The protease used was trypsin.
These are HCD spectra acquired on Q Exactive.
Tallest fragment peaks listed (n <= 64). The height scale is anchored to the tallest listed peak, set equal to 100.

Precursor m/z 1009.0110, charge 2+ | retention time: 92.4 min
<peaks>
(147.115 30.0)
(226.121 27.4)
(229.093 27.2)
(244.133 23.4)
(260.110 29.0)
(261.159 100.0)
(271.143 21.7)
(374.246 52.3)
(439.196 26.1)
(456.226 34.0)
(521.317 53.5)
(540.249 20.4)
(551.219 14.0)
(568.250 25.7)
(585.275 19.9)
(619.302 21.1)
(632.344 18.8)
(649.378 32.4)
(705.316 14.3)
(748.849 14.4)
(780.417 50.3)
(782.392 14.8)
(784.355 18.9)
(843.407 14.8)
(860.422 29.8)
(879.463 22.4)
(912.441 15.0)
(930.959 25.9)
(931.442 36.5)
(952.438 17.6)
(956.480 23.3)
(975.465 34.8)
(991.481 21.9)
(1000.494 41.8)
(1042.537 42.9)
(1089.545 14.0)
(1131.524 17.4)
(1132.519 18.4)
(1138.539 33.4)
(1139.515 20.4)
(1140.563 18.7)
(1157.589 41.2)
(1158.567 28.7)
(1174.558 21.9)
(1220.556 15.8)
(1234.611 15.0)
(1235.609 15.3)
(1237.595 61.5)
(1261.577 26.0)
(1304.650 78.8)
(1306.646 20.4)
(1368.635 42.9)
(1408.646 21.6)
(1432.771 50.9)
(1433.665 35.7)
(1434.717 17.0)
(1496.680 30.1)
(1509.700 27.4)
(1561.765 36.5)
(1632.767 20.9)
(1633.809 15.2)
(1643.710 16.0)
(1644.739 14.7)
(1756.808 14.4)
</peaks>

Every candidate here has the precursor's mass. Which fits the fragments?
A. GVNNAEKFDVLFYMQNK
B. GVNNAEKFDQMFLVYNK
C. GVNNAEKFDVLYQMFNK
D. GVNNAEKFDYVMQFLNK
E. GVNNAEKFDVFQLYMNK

D, i.e. GVNNAEKFDYVMQFLNK.

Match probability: 99%
Peak annotations: 147.115 (y1), 229.093 (internal NN), 244.133 (y2-NH3), 260.110 (internal MQ), 261.159 (y2), 271.143 (b3), 374.246 (y3), 439.196 (b5-NH3), 456.226 (b5), 521.317 (y4), 568.250 (b6-NH3), 585.275 (b6), 619.302 (b11 2+), 632.344 (y5-NH3), 649.378 (y5), 748.849 (b13 2+), 780.417 (y6), 843.407 (b8-NH3), 860.422 (b8), 879.463 (y7), 930.959 (y15 2+), 975.465 (b9), 1000.494 (parent-NH3 2+), 1042.537 (y8), 1138.539 (b10), 1140.563 (y9-NH3), 1157.589 (y9), 1220.556 (b11-NH3), 1237.595 (b11), 1304.650 (y10), 1368.635 (b12), 1432.771 (y11), 1496.680 (b13), 1561.765 (y12), 1756.808 (b15)